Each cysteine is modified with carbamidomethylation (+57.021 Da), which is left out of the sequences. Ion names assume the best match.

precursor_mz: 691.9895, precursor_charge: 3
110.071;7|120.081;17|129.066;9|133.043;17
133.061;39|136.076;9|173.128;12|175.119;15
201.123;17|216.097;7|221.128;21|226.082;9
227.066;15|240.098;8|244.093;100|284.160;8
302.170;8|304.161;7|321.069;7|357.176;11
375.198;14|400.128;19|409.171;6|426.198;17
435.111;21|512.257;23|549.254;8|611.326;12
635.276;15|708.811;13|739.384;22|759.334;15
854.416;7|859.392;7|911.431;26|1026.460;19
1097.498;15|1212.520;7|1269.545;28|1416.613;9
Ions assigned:
110.071 → imm H
120.081 → imm F
173.128 → internal-IS-CO
175.119 → y1
201.123 → internal-IS
216.097 → a2
226.082 → b2-H2O
227.066 → b2-NH3
244.093 → b2
284.160 → internal-SIT-H2O
302.170 → internal-SIT
304.161 → y2
357.176 → b3
375.198 → y3
426.198 → b4-H2O
512.257 → y4
549.254 → y10^2
611.326 → y5
635.276 → y12^2
708.811 → y13^2
739.384 → y6
759.334 → y14^2
854.416 → y7
859.392 → y16^2
911.431 → y8
1026.460 → y9
1097.498 → y10
1212.520 → y11
1269.545 → y12
1416.613 → y13
Top candidate: DQISITFGDADGN[+0.9840]QVHAER (95%)
Theoretical neutral mass: 2072.9399 Da
Precursor error: +3.2 ppm
Intensity explained: 76%
Bonds covered: 16 of 18
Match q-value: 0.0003
Measured neutral mass: 2072.947 Da
Order taken from the database: D1-Q2, S4-I5

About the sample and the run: Protease for the digest: trypsin. Instrument and fragmentation method: Orbitrap Exploris 480, HCD.